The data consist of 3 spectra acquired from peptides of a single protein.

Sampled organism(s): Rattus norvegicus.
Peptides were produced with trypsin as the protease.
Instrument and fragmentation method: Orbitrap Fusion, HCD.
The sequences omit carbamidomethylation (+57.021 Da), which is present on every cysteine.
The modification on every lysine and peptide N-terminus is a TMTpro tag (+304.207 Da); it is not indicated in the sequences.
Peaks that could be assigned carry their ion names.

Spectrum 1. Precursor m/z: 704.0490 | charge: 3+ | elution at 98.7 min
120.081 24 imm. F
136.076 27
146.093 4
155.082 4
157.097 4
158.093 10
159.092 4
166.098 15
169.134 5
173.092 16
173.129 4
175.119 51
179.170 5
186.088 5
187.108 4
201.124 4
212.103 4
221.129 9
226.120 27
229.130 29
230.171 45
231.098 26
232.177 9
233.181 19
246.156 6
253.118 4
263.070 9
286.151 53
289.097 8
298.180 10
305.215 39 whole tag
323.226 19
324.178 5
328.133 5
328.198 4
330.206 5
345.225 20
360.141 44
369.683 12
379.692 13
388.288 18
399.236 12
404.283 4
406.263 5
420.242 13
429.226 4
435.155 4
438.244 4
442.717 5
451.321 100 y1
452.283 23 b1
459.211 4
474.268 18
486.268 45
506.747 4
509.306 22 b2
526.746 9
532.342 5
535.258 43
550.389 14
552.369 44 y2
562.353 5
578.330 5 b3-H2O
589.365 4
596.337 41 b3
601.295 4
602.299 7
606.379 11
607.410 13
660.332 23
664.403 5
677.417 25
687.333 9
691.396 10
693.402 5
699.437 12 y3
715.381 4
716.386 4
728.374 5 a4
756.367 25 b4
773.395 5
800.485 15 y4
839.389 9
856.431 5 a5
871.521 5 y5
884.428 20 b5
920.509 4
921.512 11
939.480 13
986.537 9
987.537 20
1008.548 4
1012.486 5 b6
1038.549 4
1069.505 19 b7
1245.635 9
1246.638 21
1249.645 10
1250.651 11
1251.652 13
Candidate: FGSCQQGVAATFTK - 99%

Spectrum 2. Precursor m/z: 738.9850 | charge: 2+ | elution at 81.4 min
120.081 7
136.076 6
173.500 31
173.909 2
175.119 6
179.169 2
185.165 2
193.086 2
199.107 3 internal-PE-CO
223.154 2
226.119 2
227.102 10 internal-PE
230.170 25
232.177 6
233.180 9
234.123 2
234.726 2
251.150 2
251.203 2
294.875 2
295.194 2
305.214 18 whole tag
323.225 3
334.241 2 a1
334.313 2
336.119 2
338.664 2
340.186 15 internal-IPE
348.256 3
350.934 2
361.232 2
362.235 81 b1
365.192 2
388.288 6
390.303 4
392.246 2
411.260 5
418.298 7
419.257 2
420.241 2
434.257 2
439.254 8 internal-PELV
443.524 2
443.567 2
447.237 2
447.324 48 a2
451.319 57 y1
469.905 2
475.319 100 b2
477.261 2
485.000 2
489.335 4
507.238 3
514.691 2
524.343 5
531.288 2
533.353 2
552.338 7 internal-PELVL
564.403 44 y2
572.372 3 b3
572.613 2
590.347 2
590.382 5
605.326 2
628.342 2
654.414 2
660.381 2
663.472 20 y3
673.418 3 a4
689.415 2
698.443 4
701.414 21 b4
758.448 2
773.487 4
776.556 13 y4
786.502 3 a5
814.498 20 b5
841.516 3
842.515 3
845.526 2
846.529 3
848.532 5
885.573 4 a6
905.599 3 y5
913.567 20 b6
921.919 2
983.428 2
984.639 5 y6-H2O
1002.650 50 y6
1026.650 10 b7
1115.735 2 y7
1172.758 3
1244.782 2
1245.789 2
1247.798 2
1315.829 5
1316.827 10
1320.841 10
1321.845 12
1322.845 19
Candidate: GIPELVLK - 99%

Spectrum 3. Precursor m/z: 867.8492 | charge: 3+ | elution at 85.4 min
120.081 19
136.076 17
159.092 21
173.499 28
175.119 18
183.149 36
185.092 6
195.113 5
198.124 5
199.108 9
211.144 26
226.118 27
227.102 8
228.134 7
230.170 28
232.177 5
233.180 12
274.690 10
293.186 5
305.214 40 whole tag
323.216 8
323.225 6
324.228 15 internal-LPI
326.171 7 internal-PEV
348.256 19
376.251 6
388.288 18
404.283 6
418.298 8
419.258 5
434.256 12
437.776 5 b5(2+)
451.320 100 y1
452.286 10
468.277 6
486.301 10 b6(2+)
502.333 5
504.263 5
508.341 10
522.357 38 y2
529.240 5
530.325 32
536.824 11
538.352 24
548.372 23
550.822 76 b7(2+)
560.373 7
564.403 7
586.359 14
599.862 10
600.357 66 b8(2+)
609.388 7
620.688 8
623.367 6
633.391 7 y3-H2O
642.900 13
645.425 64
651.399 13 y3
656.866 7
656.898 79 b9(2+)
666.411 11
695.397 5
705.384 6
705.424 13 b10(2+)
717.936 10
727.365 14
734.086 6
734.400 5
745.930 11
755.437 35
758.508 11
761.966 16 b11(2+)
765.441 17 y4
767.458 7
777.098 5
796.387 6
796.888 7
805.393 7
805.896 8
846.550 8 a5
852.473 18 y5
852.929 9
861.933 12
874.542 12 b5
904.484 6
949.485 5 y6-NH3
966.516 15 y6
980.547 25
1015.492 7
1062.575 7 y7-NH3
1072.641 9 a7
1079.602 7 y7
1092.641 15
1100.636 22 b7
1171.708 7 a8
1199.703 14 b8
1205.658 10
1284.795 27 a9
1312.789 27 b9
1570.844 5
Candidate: RVNSLPEVLPILNSNEAK - 90%

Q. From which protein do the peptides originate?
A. Integrin subunit alpha 6 (Itga6, A0ABK0LL92).

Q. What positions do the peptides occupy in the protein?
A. FGSCQQGVAATFTK (185-198), RVNSLPEVLPILNSNEAK (635-652), GIPELVLK (699-706).

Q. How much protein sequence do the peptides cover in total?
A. Sequence coverage is 4% (40 of 1129 residues).